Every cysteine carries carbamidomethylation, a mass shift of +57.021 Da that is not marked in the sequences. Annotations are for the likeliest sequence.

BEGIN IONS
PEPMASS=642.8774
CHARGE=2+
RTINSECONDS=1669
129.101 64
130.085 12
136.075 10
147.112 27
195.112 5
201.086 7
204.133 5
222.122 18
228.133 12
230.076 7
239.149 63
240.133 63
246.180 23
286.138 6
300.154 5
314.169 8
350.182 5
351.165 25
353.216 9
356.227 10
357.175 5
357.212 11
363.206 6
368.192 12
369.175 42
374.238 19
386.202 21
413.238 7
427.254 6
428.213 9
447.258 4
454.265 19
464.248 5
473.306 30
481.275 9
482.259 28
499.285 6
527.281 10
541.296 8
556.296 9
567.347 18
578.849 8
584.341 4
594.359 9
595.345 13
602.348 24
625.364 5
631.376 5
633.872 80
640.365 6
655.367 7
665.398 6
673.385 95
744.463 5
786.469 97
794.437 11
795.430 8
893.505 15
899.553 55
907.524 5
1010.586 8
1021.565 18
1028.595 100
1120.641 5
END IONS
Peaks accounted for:
- y1-H2O, 129.101
- y1-NH3, 130.085
- y1, 147.112
- int(AE), 201.086
- int(VQ), 228.133
- b2-H2O, 239.149
- b2-NH3, 240.133
- y2, 246.180
- int(AEV), 300.154
- int(IAE), 314.169
- y3-H2O, 356.227
- int(EVQ), 357.175
- y3-NH3, 357.212
- b3-H2O, 368.192
- b3-NH3, 369.175
- y3, 374.238
- b3, 386.202
- int(IAEV), 413.238
- int(EIIA), 427.254
- int(AEVQ), 428.213
- b8-H2O^2, 447.258
- y4, 473.306
- b4-H2O, 481.275
- b4-NH3, 482.259
- b4, 499.285
- y10^2, 578.849
- y5-H2O, 584.341
- b5-H2O, 594.359
- b5-NH3, 595.345
- y5, 602.348
- precursor-H2O^2, 633.872
- b6-H2O, 665.398
- y6, 673.385
- y7, 786.469
- b7-H2O, 794.437
- b8-H2O, 893.505
- y8, 899.553
- y9-H2O, 1010.586
- b9-H2O, 1021.565
- y9, 1028.595
- b10-H2O, 1120.641
Shortlist:
1. QKEIIAEVQVK - 99%
Formula: C57H101N15O18 | Theoretical neutral mass: 1283.7449 Da | Error: -3.6 ppm | Cleavages seen: 10 of 10 | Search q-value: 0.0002 | Protein: DNA mismatch repair protein MutS domain protein (Fjoh_2913, A5FFT2) | Position in protein: 638-648 | Organism: Flavobacterium johnsoniae | Order not shown by the fragments: none

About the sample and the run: The sample was obtained from Flavobacterium johnsoniae UW101. Sample conditions: strain: UW101; extract: SDS-PAGE gel bands, trypsin digest. Proteins were proteolysed with trypsin. Instrument for these spectra: Orbitrap Fusion Lumos.